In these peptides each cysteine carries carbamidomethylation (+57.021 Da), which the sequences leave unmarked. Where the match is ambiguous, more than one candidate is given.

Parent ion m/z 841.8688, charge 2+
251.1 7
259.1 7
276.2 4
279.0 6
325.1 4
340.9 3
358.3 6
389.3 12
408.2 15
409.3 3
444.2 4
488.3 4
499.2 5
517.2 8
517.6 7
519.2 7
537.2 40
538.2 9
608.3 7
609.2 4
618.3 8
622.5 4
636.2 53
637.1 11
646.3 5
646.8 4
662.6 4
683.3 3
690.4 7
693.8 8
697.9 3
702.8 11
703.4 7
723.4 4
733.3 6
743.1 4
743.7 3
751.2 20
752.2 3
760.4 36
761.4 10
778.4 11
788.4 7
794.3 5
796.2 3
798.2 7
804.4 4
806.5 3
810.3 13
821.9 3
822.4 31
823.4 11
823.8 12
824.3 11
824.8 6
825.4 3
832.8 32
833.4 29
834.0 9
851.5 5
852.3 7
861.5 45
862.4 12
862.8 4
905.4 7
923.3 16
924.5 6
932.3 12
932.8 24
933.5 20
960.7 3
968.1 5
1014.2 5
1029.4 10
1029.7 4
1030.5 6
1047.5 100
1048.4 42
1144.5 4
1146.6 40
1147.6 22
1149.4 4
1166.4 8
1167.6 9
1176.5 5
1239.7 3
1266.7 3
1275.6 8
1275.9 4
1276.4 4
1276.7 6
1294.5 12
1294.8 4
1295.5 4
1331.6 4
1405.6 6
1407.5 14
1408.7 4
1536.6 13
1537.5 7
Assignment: DYEEVDATNEQLEK
Assignment confidence: very strong
Other candidates: n/a
Formula: C70H107N17O31
Error: -5.3 ppm
Matched intensity: 68%
Residues the ladder does not order: D1-Y2
Fragment matches: 276.2 [y(2)+], 389.3 [y(3)+], 517.2 [y(4)+], 646.3 [y(5)+], 760.4 [y(6)+], 861.5 [y(7)+], 932.3 [y(8)+], 1047.5 [y(9)+], 1146.6 [y(10)+], 1275.6 [y(11)+], 702.8 [y(12)++], 279.0 [b(2)+], 408.2 [b(3)+], 537.2 [b(4)+], 636.2 [b(5)+], 751.2 [b(6)+], 822.4 [b(7)+], 923.3 [b(8)+], 1166.4 [b(10)+], 1294.5 [b(11)+], 1407.5 [b(12)+], 1536.6 [b(13)+], 259.1 [y(2)-NH3+], 499.2 [y(4)-H2O+], 519.2 [b(4)-H2O+], 618.3 [b(5)-H2O+], 733.3 [b(6)-H2O+], 804.4 [b(7)-H2O+], 905.4 [b(8)-H2O+], 1149.4 [b(10)-NH3+], 251.1 [a(2)+], 608.3 [a(5)+], 794.3 [a(7)+], 832.8 [parent-H2O++], 409.3 [b(3)+ M+1], 538.2 [b(4)+ M+1], 637.1 [b(5)+ M+1], 752.2 [b(6)+ M+1], 761.4 [y(6)+ M+1], 823.4 [b(7)+ M+1], 862.4 [y(7)+ M+1], 924.5 [b(8)+ M+1], 1048.4 [y(9)+ M+1], 1147.6 [y(10)+ M+1], 1408.7 [b(12)+ M+1], 1537.5 [b(13)+ M+1]

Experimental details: Organism(s): Prymnesium parvum. Conditions of this sample: strain: 12B1; material: lyophilized cell pellet; extract: tryptic peptides (urea/SDS lysate). Digested with trypsin. Fragmentation by CID; spectra measured on Orbitrap Fusion. Fragments were measured at unit resolution, so match them within 0.5 m/z.